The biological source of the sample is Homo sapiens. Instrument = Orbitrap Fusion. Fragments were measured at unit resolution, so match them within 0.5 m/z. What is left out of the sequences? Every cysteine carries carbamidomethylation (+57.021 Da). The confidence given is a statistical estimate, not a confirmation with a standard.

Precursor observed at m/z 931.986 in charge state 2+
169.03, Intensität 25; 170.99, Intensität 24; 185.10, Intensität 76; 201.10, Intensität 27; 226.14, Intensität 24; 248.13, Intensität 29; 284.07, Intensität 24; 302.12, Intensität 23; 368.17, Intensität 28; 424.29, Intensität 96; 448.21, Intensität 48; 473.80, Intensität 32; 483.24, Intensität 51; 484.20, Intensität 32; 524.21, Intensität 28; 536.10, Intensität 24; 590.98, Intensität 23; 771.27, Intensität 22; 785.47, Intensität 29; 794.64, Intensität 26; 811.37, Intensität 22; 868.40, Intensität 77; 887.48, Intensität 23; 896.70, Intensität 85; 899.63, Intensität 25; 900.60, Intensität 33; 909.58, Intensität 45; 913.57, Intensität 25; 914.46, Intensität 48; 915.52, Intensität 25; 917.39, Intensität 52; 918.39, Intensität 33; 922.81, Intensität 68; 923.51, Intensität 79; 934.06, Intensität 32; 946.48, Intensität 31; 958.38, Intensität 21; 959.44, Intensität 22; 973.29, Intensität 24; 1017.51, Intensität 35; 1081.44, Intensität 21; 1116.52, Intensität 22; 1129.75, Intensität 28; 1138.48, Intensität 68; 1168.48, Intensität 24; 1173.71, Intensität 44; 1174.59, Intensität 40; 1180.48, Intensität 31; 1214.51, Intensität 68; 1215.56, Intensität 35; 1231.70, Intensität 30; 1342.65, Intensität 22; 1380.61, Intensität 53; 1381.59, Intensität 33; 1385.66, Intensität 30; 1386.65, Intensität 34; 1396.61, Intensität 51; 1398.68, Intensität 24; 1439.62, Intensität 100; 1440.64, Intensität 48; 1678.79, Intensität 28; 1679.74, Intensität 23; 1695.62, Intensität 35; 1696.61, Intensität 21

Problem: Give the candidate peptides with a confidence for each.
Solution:
#1 LGSR[Label:13C(6)15N(4)]PQPAEAYAEAVQR[Label:13C(6)15N(4)] (0.99)

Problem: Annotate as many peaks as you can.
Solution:
- 1439.62: y13
- 424.29: b4
- 185.10: y1
- 1214.51: y11
- 922.81: p-H2O 2+
- 1380.61: b13
- 917.39: y8
- 483.24: y4
- 1440.64: y13 isotope
- 1215.56: y11 isotope
- 1017.51: b10
- 1381.59: b13 isotope
- 918.39: y8 isotope
- 473.80: b9 2+
- 946.48: b9
- 1180.48: b11
- 524.21: y9 2+
- 1678.79: b16
- 170.99: b2
- 590.98: b11 2+
- 1679.74: b16 isotope
- 1342.65: y12

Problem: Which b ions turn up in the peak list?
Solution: b2, b4, b9, b10, b11, b13 and b16.